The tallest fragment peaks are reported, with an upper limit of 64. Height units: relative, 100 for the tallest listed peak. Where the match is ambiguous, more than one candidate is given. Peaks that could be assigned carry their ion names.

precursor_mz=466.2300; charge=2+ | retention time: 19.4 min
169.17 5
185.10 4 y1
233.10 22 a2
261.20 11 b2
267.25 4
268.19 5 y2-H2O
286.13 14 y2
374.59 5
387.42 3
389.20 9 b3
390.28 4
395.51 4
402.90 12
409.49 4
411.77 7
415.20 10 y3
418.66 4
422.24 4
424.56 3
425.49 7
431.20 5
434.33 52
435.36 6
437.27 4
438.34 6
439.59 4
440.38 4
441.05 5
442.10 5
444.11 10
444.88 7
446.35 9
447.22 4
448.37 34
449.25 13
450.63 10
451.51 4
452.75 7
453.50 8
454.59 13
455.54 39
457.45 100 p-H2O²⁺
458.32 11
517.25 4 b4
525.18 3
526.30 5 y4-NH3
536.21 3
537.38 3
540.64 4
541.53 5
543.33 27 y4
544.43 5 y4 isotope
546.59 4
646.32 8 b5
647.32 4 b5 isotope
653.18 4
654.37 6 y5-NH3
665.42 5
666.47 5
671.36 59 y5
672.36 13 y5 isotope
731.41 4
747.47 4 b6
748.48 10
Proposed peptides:
- M[+15.9949]IQQETR[+10.0083], probability 0.99
Mods: oxidation on M1 and a heavy SILAC label on R7 | Molecular formula: C30[13C]6H64N8[15N]4O14S | Calculated mass: 930.4468 Da | Precursor error: -1.5 ppm | Matched intensity: 45% | Cleavages seen: 5 of 6 | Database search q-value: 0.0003 | Source protein: Large ribosomal subunit protein uL14 (rplN, A6QJ82) | Residues: 1-7 | Precursor neutral mass: 930.445 Da

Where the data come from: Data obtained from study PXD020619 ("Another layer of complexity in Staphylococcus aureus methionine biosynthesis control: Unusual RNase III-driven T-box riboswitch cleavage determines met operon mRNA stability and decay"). Taxonomy: Staphylococcus aureus subsp. aureus str. Newman. Proteins were proteolysed with trypsin. The experiment used CID for fragmentation. Fragment tolerance: 0.5 m/z.